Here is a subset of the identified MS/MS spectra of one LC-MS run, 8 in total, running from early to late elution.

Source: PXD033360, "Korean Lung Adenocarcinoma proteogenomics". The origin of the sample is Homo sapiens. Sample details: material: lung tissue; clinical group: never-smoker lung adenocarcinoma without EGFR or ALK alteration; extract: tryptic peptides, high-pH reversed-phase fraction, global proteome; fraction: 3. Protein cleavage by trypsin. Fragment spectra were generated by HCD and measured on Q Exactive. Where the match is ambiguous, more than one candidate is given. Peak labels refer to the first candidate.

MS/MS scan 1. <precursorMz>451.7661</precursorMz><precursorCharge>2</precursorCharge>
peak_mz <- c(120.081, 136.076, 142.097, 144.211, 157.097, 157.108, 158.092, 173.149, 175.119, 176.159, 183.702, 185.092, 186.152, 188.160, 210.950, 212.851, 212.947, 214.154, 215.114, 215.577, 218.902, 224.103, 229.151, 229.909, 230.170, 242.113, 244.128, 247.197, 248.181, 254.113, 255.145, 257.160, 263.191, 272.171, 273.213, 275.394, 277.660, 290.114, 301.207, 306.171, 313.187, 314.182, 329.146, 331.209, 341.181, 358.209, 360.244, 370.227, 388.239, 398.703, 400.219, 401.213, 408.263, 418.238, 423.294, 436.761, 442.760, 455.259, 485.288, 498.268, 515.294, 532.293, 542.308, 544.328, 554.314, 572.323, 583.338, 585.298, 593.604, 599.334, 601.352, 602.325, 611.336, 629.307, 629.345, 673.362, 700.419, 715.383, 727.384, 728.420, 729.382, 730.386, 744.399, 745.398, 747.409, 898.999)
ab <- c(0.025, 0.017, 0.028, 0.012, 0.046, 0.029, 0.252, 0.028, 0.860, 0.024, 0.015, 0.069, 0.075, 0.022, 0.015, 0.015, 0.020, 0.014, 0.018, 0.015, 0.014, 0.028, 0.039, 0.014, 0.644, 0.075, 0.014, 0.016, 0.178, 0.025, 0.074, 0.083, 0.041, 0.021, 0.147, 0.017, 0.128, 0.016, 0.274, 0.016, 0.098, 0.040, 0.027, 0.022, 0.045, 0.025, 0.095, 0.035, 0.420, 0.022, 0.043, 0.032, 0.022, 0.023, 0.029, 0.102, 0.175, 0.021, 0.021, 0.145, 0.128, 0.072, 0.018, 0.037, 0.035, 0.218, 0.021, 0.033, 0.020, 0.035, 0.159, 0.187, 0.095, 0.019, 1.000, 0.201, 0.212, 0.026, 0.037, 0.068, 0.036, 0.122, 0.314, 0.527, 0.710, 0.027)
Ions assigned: y1 (175.12), y4 (418.24), y5 (515.29), y6 (602.33), b1 (301.21), b2 (388.24), b3 (485.29), b4 (542.31), b5 (629.35), b6 (728.42), y1-H2O (157.11), y1-NH3 (158.09), y2-NH3 (257.16), y4-NH3 (401.21), y5-NH3 (498.27), y6-NH3 (585.30), b2-H2O (370.23), b5-H2O (611.34), a1 (273.21), a2 (360.24), a5 (601.35), a6 (700.42), p-H2O^2 (442.76), int(SP-CO) (157.10), int(SP) (185.09), int(SPG-H2O) (224.10), int(SPG) (242.11), int(GSV) (244.13), int(SPGS) (329.15), int(PGSV) (341.18), cleaved tag (230.17)
Putative peptide: [TMT6plex]-ASPGSVR - secure
Monoisotopic mass: 901.5184 Da
Mass error: -0.9 ppm

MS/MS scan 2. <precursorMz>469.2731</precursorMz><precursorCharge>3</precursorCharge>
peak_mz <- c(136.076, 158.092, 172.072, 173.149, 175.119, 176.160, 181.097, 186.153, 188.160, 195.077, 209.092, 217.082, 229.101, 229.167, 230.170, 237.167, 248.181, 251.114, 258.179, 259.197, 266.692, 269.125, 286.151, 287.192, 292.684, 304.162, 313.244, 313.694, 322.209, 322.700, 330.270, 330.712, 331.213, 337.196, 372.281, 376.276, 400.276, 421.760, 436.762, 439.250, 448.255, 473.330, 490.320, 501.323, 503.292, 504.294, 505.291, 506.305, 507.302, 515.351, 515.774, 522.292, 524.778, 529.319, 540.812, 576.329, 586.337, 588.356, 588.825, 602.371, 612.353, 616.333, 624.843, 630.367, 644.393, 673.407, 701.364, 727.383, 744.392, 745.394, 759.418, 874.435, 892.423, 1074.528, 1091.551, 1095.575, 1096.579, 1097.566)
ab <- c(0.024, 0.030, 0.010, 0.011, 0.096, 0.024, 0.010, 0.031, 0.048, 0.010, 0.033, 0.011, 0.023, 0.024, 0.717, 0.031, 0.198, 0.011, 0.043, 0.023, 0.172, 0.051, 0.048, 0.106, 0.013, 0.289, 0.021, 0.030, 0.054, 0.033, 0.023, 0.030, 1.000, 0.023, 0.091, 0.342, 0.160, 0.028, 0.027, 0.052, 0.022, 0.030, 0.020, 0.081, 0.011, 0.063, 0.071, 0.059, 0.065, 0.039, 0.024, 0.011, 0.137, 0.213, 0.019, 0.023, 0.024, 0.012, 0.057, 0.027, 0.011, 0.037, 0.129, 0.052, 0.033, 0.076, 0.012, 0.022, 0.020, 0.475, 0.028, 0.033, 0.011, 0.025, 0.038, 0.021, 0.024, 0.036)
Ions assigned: y1 (376.28), y2^2 (266.69), y3^2 (331.21), y5^2 (439.25), b1 (287.19), b2 (400.28), b3 (529.32), b4 (630.37), b5 (745.39), b6 (874.44), b7^2 (515.77), y2-NH3 (515.35), y2-NH3^2 (258.18), y3-NH3 (644.39), y3-H2O^2 (322.21), y3-NH3^2 (322.70), y4-NH3 (759.42), b4-H2O (612.35), b5-H2O (727.38), a1 (259.20), a2 (372.28), a3 (501.32), a4 (602.37), int(TD) (217.08), int(ER) (286.15), cleaved tag (230.17)
Putative peptide: [TMT6plex]-GLETDERK[TMT6plex] - secure
Monoisotopic mass: 1404.7978 Da
Mass error: -0.3 ppm

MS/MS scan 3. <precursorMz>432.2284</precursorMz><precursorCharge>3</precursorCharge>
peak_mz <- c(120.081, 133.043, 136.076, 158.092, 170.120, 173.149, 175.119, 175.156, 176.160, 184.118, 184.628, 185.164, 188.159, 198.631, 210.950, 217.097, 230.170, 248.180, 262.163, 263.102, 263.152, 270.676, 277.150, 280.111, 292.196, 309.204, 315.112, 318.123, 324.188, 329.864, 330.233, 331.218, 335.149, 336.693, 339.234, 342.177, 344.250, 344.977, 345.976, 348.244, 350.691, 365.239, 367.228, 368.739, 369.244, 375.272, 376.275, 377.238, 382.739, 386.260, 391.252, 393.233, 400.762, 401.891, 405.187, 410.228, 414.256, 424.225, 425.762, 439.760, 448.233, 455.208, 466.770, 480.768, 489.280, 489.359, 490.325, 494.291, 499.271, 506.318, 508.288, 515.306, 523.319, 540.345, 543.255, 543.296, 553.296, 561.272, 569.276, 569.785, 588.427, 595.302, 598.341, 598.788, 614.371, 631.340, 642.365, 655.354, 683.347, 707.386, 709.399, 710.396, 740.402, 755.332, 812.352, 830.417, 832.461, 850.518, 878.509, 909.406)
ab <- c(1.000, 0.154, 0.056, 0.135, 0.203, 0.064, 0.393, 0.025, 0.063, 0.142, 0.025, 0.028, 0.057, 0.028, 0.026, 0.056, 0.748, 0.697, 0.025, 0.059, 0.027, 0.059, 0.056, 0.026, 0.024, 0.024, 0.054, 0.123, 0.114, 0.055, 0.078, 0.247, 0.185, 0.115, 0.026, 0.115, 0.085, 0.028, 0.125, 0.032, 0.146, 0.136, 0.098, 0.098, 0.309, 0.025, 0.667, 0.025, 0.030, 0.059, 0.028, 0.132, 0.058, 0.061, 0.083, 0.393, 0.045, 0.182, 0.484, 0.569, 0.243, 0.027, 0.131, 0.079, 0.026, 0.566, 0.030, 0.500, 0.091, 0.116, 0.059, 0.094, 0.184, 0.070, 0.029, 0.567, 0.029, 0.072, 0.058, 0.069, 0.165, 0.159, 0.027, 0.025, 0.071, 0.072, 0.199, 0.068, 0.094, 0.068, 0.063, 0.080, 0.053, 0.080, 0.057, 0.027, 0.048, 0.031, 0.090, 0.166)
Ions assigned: y1 (175.12), y2 (335.15), y3 (448.23), y4 (595.30), y5 (755.33), y6 (812.35), y7 (909.41), y7^2 (455.21), b3 (540.35), b3^2 (270.68), b4^2 (350.69), b5^2 (424.23), b6^2 (480.77), y1-NH3 (158.09), y2-NH3 (318.12), b3-NH3 (523.32), b3-NH3^2 (262.16), b4-NH3 (683.35), b4-NH3^2 (342.18), b5-NH3 (830.42), int(PGC[Carbamidomethyl]) (315.11), Imm-F (120.08), Imm-C(cam) (133.04), cleaved tag (230.17)
Putative peptide: [TMT6plex]-RPGC[Carbamidomethyl]FLC[Carbamidomethyl]R - secure
Monoisotopic mass: 1293.6637 Da
Mass error: -0.3 ppm

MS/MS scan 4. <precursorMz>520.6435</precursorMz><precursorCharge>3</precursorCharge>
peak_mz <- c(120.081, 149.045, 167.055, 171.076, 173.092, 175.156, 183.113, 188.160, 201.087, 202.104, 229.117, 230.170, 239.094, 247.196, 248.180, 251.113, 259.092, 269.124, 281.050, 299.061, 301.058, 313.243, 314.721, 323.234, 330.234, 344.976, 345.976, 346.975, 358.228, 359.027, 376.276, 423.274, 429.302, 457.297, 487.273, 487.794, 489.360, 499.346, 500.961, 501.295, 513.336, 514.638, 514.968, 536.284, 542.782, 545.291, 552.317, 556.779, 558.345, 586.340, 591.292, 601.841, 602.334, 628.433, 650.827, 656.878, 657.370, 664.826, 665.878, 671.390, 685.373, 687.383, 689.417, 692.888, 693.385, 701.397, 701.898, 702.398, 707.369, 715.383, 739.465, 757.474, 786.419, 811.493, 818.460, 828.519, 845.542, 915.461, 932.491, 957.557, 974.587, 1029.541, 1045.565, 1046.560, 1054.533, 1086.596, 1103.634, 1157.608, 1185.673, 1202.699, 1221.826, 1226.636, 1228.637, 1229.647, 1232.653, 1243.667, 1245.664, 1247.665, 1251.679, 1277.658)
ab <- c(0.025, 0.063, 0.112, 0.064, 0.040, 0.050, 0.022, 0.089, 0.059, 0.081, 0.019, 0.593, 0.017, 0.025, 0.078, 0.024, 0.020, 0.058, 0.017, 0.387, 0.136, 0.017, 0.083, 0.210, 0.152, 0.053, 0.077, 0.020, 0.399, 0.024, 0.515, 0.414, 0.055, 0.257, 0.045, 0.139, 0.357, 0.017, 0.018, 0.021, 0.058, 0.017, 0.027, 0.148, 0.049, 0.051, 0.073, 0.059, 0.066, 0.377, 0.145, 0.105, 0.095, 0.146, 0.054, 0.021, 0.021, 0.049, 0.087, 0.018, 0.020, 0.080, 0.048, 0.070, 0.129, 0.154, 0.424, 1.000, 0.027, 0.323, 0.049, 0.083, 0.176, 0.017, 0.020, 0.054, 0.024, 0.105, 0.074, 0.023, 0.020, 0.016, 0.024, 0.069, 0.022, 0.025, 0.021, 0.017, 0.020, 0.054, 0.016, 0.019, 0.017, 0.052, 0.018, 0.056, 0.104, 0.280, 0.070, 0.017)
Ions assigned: y1 (376.28), y2 (489.36), y3^2 (323.23), y5 (845.54), y5^2 (423.27), y6 (974.59), y6^2 (487.79), y7 (1103.63), y7^2 (552.32), y8 (1202.70), b1 (358.23), b2 (457.30), b3 (586.34), b4 (715.38), b5 (786.42), b6 (915.46), b7^2 (536.28), y3-NH3 (628.43), y3-NH3^2 (314.72), y4-NH3 (757.47), y5-NH3 (828.52), y6-NH3 (957.56), y7-NH3 (1086.60), y8-NH3 (1185.67), b7-NH3 (1054.53), a1 (330.23), a2 (429.30), a3 (558.35), a4 (687.38), p-H2O^3 (514.64), p-NH3^3 (514.97), int(EA-CO) (173.09), int(EA) (201.09), int(VE) (229.12), int(EE) (259.09), cleaved tag (230.17)
Putative peptide: [TMT6plex]-QVEEAERLK[TMT6plex] - secure
Monoisotopic mass: 1558.9085 Da
Mass error: +0.1 ppm

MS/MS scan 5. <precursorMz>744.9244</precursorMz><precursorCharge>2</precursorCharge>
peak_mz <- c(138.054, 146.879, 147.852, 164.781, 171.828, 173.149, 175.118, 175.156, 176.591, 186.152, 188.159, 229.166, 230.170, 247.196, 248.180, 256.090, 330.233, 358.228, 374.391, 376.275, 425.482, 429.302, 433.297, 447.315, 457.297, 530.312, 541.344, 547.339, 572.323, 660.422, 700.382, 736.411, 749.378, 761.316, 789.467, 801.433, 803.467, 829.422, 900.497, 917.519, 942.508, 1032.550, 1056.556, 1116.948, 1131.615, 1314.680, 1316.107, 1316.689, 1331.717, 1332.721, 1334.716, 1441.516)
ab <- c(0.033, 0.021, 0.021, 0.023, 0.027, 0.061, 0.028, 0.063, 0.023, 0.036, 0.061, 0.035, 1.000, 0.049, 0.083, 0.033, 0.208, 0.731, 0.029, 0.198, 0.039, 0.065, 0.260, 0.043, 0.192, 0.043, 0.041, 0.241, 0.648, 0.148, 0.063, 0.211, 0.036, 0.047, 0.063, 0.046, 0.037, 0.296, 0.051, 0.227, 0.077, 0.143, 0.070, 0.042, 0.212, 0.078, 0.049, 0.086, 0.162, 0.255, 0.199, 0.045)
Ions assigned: y1 (376.28), y2 (433.30), y3 (547.34), y4 (660.42), y5 (789.47), y6 (917.52), y7 (1032.55), y8 (1131.62), b1 (358.23), b2 (457.30), b3 (572.32), b4 (700.38), b5 (829.42), b6 (942.51), b7 (1056.56), y3-NH3 (530.31), y6-NH3 (900.50), a1 (330.23), a2 (429.30), a5 (801.43), p-NH3^2 (736.41), cleaved tag (230.17)
Putative peptide: [TMT6plex]-QVDQELNGK[TMT6plex] - secure
Monoisotopic mass: 1487.8350 Da
Mass error: -0.5 ppm

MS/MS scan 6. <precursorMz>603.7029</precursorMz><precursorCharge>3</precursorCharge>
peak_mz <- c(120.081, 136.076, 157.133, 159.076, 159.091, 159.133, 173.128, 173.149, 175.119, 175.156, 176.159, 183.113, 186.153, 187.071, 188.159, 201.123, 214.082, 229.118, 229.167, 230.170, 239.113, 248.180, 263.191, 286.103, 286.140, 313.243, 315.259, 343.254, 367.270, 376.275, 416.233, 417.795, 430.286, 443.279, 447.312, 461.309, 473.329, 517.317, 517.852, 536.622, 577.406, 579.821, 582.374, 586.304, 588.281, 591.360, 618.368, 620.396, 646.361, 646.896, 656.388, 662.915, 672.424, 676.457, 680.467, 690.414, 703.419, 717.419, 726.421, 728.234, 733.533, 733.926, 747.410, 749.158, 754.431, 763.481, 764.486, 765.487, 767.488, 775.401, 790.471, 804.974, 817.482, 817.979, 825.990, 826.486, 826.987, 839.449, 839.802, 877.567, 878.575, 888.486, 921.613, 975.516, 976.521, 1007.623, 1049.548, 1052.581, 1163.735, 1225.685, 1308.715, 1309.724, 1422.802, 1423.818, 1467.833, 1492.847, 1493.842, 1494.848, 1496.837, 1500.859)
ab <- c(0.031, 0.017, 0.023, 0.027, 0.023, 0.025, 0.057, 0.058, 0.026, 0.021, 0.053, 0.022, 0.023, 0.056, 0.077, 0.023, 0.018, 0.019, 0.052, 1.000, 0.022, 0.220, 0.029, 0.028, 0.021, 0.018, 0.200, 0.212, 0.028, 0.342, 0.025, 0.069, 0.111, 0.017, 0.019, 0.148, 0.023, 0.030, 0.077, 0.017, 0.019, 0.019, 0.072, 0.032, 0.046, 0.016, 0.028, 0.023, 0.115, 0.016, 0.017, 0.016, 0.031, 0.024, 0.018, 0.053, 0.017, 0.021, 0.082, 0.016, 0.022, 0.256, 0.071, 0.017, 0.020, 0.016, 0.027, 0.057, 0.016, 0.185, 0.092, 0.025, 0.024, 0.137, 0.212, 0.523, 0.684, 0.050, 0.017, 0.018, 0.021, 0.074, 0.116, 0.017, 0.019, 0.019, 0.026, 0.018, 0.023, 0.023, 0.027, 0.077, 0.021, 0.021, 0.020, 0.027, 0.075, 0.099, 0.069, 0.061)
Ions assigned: y1 (376.28), y2 (733.53), y2^2 (367.27), y3^2 (417.80), y4 (921.61), y4^2 (461.31), y5^2 (517.85), y6 (1163.74), y6^2 (582.37), y7^2 (646.90), y8^2 (690.41), y9^2 (733.93), b1 (343.25), b2 (430.29), b3 (517.32), b4 (646.36), b5 (775.40), b6 (888.49), b7 (975.52), b9^2 (717.42), a1 (315.26), a4 (618.37), a5 (747.41), cleaved tag (230.17), b7 M+1 (976.52)
Putative peptide: [TMT6plex]-ISSEEISTK[TMT6plex]K[TMT6plex] - secure
Monoisotopic mass: 1808.0864 Da
Mass error: +0.3 ppm

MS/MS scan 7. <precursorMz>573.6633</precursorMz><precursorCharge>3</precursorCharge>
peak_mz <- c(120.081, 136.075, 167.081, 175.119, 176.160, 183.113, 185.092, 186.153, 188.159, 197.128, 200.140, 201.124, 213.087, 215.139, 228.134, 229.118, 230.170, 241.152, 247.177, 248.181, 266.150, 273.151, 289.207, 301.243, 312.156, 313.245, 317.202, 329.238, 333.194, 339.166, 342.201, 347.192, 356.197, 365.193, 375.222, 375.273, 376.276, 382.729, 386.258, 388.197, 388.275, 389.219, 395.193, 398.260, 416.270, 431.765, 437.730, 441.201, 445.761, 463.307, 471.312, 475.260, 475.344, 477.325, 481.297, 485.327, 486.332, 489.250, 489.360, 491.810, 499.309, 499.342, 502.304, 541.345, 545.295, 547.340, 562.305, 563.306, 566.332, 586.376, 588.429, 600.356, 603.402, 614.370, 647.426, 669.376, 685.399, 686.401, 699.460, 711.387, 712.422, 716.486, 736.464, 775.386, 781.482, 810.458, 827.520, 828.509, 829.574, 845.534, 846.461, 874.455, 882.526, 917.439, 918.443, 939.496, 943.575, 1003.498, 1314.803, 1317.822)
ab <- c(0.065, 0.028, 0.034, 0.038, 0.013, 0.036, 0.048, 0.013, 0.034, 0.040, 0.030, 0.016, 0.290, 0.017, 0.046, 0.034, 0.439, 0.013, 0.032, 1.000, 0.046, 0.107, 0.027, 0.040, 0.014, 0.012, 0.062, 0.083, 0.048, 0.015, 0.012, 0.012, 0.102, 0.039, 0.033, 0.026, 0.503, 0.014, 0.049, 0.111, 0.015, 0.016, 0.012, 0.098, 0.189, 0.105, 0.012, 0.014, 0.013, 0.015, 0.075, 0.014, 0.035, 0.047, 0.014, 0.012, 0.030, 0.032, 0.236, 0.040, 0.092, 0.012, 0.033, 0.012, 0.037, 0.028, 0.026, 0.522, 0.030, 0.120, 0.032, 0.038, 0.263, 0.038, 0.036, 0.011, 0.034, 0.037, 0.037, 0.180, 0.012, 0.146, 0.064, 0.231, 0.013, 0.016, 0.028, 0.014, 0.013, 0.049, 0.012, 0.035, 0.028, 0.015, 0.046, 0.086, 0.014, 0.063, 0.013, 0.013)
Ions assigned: y1 (376.28), y2 (489.36), y3 (603.40), y4 (716.49), y5 (845.53), b1 (329.24), b2 (416.27), b3 (563.31), b5 (775.39), b6 (874.46), b7 (1003.50), y3-NH3 (586.38), y4-NH3 (699.46), y5-H2O (827.52), y5-NH3 (828.51), b2-H2O (398.26), b3-CH4SO (499.31), b3-H2O (545.30), b5-CH4SO (711.39), b6-CH4SO (810.46), b7-CH4SO (939.50), a1 (301.24), a2 (388.28), a6 (846.46), int(PDV) (312.16), int(VEL) (342.20), int(PDVE) (441.20), cleaved tag (230.17)
Putative peptide: [TMT6plex]-VSM[Oxidation]PDVELNLK[TMT6plex] - secure
Monoisotopic mass: 1717.9690 Da
Mass error: -0.5 ppm

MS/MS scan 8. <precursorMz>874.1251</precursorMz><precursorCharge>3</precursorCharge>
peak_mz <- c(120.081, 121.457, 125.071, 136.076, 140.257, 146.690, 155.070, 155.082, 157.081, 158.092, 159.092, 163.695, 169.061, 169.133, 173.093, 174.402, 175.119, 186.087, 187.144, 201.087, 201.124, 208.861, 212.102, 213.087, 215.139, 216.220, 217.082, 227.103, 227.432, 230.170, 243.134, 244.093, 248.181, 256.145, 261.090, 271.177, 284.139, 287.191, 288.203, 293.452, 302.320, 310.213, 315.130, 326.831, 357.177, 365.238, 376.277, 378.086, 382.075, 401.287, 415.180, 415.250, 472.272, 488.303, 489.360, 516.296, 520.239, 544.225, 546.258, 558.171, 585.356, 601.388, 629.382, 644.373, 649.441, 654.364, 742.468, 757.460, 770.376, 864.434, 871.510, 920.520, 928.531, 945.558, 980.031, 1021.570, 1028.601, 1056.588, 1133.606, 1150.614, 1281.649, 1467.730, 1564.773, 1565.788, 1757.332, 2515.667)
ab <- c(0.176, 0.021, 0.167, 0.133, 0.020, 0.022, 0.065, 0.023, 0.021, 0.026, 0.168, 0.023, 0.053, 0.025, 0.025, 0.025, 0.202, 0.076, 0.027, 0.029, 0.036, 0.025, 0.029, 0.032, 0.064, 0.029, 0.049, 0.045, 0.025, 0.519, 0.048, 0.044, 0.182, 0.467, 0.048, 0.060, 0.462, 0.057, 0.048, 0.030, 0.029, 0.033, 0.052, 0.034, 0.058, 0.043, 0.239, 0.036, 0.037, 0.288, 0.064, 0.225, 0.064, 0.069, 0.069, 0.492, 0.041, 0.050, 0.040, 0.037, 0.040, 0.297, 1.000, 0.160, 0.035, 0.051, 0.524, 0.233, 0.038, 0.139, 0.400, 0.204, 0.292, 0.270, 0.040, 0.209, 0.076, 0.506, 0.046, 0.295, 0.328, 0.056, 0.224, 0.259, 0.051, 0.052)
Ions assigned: y1 (175.12), y2 (288.20), y3 (401.29), y5 (644.37), y6 (757.46), y7 (920.52), y8 (1021.57), y9 (1150.61), y10 (1281.65), y11 (1467.73), y12 (1564.77), b1 (287.19), b2 (415.25), b3 (516.30), b4 (629.38), b5 (742.47), b6 (871.51), b7 (928.53), b8 (1056.59), y1-NH3 (158.09), y2-NH3 (271.18), a3 (488.30), a4 (601.39), a8 (1028.60), int(GQ) (186.09), int(TL-CO) (187.14), int(TL) (215.14), int(LE) (243.13), int(QD) (244.09), int(PW-CO) (256.15), int(ME) (261.09), int(PW) (284.14), int(EGQ) (315.13), int(LQD) (357.18), int(PWM) (415.18), int(YLQD) (520.24), int(PWME) (544.23), Imm-Y (136.08), Imm-W (159.09), cleaved tag (230.17), y12 M+1 (1565.79)
Putative peptide: [TMT6plex]-GQTLLEGQPWMETYLQDILR - secure
Monoisotopic mass: 2619.3570 Da
Mass error: -1.3 ppm